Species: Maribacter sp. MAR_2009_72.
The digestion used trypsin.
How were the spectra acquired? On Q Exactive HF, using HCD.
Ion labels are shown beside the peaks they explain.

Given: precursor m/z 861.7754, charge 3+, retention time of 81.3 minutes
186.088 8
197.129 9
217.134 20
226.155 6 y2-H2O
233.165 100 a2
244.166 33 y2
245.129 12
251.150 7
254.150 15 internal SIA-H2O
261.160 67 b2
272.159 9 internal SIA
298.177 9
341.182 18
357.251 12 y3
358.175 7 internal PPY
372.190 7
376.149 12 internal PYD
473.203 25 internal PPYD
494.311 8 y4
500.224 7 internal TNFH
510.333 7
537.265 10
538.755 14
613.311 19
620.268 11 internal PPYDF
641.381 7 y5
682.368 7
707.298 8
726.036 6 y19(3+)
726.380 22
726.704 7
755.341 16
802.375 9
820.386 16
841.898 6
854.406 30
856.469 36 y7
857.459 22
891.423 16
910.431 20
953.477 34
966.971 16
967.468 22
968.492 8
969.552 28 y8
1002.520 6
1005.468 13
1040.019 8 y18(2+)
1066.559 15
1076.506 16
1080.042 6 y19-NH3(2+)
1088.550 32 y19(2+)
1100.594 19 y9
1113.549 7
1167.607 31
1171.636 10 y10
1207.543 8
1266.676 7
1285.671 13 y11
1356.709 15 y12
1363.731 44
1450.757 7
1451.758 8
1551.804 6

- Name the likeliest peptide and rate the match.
  FIFPPYDFSIANAMITNFHLPK (firm, 99%)